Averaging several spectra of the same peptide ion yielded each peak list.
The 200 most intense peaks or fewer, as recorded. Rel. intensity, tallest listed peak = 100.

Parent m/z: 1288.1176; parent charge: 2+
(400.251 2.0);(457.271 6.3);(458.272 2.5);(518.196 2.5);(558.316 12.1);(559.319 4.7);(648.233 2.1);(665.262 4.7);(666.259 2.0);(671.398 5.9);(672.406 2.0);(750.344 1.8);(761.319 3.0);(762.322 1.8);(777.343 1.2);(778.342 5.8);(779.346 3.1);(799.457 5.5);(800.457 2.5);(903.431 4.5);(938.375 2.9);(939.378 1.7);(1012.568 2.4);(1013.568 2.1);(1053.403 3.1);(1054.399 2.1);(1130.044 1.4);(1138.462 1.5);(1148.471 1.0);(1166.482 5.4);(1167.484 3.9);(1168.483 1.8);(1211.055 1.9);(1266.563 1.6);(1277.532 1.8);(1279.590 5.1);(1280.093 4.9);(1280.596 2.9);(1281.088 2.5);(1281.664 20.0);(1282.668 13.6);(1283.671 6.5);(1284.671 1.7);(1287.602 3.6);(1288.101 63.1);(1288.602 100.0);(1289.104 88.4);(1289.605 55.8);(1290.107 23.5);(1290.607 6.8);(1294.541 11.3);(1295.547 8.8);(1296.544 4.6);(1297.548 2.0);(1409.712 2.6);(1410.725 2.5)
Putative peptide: GVC[+57.0215]SNFLC[+57.0215]DLQPGDNVQITGPVGK
Probability correct: 99%
Modified residues: carbamidomethylation on C3 and carbamidomethylation on C8
Elemental formula: C109H175N31O37S2
Share of listed intensity explained: 91%
Identified fragments: 400.25: y4; 457.27: y5; 458.27: y5 M+1; 518.20: b5; 558.32: y6; 559.32: y6 M+1; 648.23: b6-NH3; 665.26: b6; 666.26: b6 M+1; 671.40: y7; 672.41: y7 M+1; 750.34: a7; 761.32: b7-NH3; 762.32: b7-NH3 M+1; 778.34: b7; 779.35: b7 M+1; 799.46: y8; 800.46: y8 M+1; 938.38: b8; 939.38: b8 M+1; 1012.57: y10; 1013.57: y10 M+1; 1053.40: b9; 1054.40: b9 M+1; 1130.04: y21^2+; 1148.47: b10-H2O; 1166.48: b10; 1167.48: b10 M+1; 1168.48: b10 M+2; 1279.59: p-NH3^2+; 1280.09: p-NH3^2+ M+1; 1280.60: p-NH3^2+ M+2; 1281.09: p-NH3^2+ M+3; 1281.66: y13; 1282.67: y13 M+1; 1283.67: y13 M+2; 1284.67: y13 M+3; 1288.10: p^2+; 1288.60: p^2+ M+1; 1289.10: p^2+ M+2; 1289.61: p^2+ M+3; 1294.54: b11; 1295.55: b11 M+1; 1296.54: b11 M+2; 1297.55: b11 M+3; 1409.71: y14; 1410.73: y14 M+1

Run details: Material from Zea mays was analysed. Which fragmentation method? CID.